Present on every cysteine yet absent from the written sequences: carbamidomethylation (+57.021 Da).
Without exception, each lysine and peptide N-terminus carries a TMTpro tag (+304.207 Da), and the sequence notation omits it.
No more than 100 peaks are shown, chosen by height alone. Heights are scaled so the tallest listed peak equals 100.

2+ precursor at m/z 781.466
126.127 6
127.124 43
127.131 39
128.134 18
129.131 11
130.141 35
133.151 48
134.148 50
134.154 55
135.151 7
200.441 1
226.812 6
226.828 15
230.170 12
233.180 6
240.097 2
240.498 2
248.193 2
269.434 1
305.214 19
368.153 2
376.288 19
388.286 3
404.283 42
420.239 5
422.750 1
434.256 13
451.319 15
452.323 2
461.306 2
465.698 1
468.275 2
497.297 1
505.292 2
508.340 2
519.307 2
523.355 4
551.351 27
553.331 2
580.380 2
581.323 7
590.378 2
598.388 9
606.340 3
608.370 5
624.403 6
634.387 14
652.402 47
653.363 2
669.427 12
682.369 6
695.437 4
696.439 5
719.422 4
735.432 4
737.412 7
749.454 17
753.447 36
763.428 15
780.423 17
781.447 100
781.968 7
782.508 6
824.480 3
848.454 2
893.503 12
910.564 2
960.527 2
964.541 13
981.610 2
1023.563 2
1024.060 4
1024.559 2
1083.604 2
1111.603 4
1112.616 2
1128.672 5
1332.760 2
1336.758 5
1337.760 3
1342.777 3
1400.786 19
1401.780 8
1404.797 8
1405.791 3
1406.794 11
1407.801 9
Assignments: y1 +K at 451.32 | y2 +F at 598.39 | y3 +A at 669.43 | y5 +QL at 910.56 | y6 +A at 981.61 | y7 +F at 1128.67 | b1 +E at 434.26 | b2 +F at 581.32 | b5 +AQL at 893.50 | b6 +A at 964.54 | b7 +F at 1111.60 | y2-H2O at 580.38 | y3-NH3 at 652.40 | a2 at 553.33 | intact tag at 305.21 | reporter at 126.13 | reporter at 127.12 | reporter at 127.13 | reporter at 128.13 | reporter at 129.13 | reporter at 130.14 | reporter at 133.15 | reporter at 134.15 | reporter at 134.15 | reporter at 135.15 | y1 iso1 at 452.32 | b7 iso1 at 1112.62
Peptide candidates:
1) EFAQLAFK: 99%
PTMs: only the fixed ones; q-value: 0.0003; Residues whose order the peaks leave open: Q4-L5

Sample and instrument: The proteins underwent trypsin digestion. Tandem mass spectra were obtained on Orbitrap Fusion Lumos.